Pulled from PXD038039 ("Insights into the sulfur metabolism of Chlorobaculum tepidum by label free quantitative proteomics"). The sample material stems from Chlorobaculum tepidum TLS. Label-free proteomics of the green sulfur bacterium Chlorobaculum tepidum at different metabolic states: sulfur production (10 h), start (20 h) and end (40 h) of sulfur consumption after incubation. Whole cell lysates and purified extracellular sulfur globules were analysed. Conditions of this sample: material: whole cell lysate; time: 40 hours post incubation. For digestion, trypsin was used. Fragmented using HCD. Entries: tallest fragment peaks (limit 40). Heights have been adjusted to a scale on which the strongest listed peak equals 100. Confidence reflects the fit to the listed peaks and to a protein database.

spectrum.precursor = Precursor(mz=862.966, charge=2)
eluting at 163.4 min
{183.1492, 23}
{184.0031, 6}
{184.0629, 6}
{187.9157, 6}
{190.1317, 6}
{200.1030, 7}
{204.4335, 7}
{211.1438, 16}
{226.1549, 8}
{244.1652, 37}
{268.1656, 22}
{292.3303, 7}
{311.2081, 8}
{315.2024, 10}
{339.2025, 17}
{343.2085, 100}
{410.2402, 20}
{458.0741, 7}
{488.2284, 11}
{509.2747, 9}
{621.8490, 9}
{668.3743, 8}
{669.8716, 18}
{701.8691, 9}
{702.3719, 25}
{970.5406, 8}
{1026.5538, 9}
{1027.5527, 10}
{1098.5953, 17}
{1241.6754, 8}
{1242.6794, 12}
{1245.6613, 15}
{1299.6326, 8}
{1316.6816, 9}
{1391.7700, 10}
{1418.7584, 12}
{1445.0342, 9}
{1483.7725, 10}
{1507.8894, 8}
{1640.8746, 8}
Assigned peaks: y3+ +PAR at 343.2085, y6+ +PLD at 668.3743, y10+ at 1026.5538, b2+ +PL at 211.1438, b3+ +G at 268.1656, b4+ +A at 339.2025, b5+ +A at 410.2402, a2+ at 183.1492, a4+ at 311.2081, internal-GAA at 200.1030, y10+ isotope at 1027.5527
Possible peptides:
#1 PLGAAAFAGSTLPLDPAR: very likely, 85%
#2 none of these: long shot, 15%
Formula: C78H125N21O23; Matched intensity: 43%; Bond coverage: 7 of 17; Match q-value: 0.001; Protein match: Argininosuccinate lyase (argH, Q8KDJ5); Location: 201-218; Taxon: Chlorobaculum tepidum; Neutral mass: 1723.917 Da; Specificity: one end was not made by the enzyme; Residues whose order the peaks leave open: P1-L2, A6-A8, G9-L12, P13-D15, P16-R18